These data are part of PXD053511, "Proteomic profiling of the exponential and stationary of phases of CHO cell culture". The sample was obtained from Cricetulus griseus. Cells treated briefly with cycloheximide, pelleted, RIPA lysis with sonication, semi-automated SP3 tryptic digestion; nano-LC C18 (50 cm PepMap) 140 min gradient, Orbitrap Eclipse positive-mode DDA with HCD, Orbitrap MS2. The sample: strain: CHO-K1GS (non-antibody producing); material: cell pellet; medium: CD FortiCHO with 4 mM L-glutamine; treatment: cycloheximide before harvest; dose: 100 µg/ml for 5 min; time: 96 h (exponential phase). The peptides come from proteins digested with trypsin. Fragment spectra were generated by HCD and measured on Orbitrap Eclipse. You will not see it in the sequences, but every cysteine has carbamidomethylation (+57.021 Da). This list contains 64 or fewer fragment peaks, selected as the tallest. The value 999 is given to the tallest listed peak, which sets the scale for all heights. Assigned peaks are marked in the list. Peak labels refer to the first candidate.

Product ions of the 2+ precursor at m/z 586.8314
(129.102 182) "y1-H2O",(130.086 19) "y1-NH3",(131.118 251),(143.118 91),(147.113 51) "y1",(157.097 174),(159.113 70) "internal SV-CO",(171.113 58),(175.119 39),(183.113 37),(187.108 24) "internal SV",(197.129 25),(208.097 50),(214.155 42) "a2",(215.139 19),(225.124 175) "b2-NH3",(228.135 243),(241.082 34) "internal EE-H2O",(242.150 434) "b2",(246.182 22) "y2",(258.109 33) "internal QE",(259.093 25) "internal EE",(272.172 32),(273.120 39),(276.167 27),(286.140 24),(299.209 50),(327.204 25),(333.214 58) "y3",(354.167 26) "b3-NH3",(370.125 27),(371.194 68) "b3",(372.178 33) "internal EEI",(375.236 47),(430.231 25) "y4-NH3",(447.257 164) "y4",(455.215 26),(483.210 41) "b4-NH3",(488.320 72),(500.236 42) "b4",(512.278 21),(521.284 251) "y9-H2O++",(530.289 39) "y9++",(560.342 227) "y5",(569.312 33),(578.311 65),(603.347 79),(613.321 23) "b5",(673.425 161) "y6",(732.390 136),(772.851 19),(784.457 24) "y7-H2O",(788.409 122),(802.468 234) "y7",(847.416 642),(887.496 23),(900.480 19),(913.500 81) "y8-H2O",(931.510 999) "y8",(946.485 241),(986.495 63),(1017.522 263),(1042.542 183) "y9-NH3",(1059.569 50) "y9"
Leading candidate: LQEEIINSVK (confidence 99%)
PTMs: none | Chemical formula: C51H89N13O18 | Bonds covered: 9 of 9 | Measured neutral mass: 1171.648 Da
Further peaks fit a co-eluting peptide: GVAVDEDIVTR, 2+, precursor 587.31. Ions: 157.097 b2, 175.119 y1, 228.135 b3, 276.167 y2, 327.204 b4, 375.236 y3, 488.320 y4, 603.347 y5, 732.390 y6, 847.416 y7, 946.485 y8, 1017.522 y9